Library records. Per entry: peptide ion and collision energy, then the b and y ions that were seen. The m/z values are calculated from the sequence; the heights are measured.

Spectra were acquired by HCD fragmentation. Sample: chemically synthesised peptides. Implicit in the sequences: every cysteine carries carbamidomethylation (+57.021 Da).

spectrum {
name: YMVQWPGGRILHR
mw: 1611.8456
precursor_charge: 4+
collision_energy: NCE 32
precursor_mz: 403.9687
Ion m/z  RA  Annotation
175.119  24  y1
295.111  23  b2
302.519  9  y8^3
312.178  3  y2
376.238  2  y6^2
394.180  6  b3
404.749  32  y7^2
425.262  4  y3
453.275  100  y8^2
522.238  1  b4
538.346  4  y4
546.315  15  y9^2
610.344  7  y10^2
659.878  2  y11^2
}

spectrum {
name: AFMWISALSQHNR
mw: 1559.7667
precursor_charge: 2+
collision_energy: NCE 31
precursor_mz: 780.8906
Ion m/z  RA  Annotation
175.119  5  y1
219.113  40  b2
289.162  6  y2
350.153  28  b3
377.701  1  y6^2
413.220  1  y7^2
426.221  8  y3
456.736  4  y8^2
513.278  4  y9^2
536.233  16  b4
554.279  6  y4
606.318  6  y10^2
641.311  25  y5
649.317  4  b5
671.838  5  y11^2
745.372  1  y12^2
754.395  18  y6
807.386  1  b7
825.433  24  y7
912.465  100  y8
920.470  1  b8
1025.549  50  y9
1211.628  20  y10
1342.668  6  y11
}

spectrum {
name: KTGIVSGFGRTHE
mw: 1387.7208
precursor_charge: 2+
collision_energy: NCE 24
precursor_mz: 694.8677
Ion m/z  RA  Annotation
148.060  8  y1
230.150  12  b2
285.119  10  y2
287.171  3  b3
386.167  5  y3
400.255  23  b4
499.324  32  b5
580.296  28  y11^2
586.356  13  b6
599.290  13  y5
621.341  100  b12^2
630.820  76  y12^2
643.377  4  b7
746.358  8  y6
790.446  6  b8
803.379  28  y7
890.411  76  y8
989.480  71  y9
1003.568  6  b10
1102.564  7  y10
1104.616  4  b11
1159.585  27  y11
1260.633  19  y12
}

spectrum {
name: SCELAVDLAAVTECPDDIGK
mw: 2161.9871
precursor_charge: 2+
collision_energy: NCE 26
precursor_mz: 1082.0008
Ion m/z  RA  Annotation
147.113  2  y1
204.134  26  y2
248.070  22  b2
317.218  13  y3
377.113  45  b3
432.245  14  y4
490.197  33  b4
561.234  49  b5
644.325  55  y6
660.302  29  b6
775.329  15  b7
804.356  40  y7
888.413  22  b8
933.398  24  y8
959.450  33  b9
1030.487  31  b10
1034.446  100  y9
1129.556  14  b11
1133.514  56  y10
1204.551  79  y11
1275.589  59  y12
1388.673  21  y13
1503.700  66  y14
1602.768  29  y15
1673.805  18  y16
}

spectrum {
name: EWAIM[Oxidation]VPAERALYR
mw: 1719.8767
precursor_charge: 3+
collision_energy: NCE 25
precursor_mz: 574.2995
Ion m/z  RA  Annotation
175.119  2  y1
316.129  5  b2
339.706  1  y5^2
387.166  3  b3
404.227  1  y6^2
439.746  1  y7^2
451.266  1  y3
488.272  40  y8^2
500.250  1  b4
522.303  1  y4
537.806  35  y9^2
611.324  100  y10^2
635.816  1  b11^2
647.286  1  b5
667.866  35  y11^2
678.405  1  y5
703.385  61  y12^2
746.354  1  b6
796.424  1  y13^2
}

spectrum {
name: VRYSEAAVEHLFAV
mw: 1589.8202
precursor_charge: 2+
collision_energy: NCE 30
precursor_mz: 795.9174
Ion m/z  RA  Annotation
118.086  1  y1
189.123  2  y2
336.192  1  y3
438.732  4  b8^2
503.254  3  b9^2
571.783  100  b10^2
586.335  4  y5
628.325  65  b11^2
701.859  44  b12^2
715.377  2  y6
737.378  29  b13^2
777.389  6  b7
876.457  10  b8
1005.500  39  b9
1142.559  8  b10
}